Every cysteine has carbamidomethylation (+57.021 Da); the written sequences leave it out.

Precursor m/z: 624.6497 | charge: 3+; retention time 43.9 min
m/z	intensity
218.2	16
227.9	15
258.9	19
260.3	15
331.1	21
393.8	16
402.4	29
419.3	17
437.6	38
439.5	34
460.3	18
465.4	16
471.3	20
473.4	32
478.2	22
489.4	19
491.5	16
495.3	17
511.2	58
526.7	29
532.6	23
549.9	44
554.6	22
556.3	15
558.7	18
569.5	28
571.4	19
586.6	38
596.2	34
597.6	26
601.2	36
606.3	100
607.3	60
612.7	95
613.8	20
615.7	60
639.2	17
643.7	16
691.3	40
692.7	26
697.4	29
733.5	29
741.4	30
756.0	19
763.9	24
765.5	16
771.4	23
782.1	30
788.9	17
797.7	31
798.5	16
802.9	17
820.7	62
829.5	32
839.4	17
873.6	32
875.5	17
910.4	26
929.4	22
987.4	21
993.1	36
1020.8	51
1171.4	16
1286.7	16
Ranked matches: {"EFGGSDTYATSGILAAALK": "confident, 99%"}
Monoisotopic mass: 1870.9313 Da
Bonds covered: 7 of 18
Protein match: Electron transfer flavoprotein small subunit (acrB_2, A0A136WBL4)
Order not fixed by the main ion series: E1-G4, D6-I13, L18-K19
Ion assignments:
y2: 260.3
y4: 402.4
b5-H2O: 460.3
y5: 473.4
b5: 478.2
b11-H2O++: 549.9
y6-NH3: 569.5
y6: 586.6
y15++: 741.4
b16++: 771.4
b8-H2O: 839.4
b13: 1286.7

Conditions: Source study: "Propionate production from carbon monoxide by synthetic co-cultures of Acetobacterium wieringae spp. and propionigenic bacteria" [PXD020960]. The study covers Acetobacterium wieringae and Anaerotignum neopropionicum DSM 3847. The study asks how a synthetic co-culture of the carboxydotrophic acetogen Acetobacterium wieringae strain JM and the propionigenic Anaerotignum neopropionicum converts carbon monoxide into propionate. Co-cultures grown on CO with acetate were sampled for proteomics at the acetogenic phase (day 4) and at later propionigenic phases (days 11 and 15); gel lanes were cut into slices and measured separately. Sample details: strain: Acetobacterium wieringae strain JM + Anaerotignum neopropionicum DSM 3847; material: cell pellet; treatment: carbon monoxide with 20 mM acetate; medium: basal medium with 1 mM formate, 0.1 g/L yeast extract, 20 mM acetate, CO/N2/CO2 (50:30:20) headspace; time: day 15; extract: SDS lysate, in-gel trypsin digest; fraction: gel slice 3. The proteins had been digested by trypsin. Fragmentation by CID; spectra measured on LTQ Orbitrap. The fragment scans are low resolution (about ±0.5 m/z).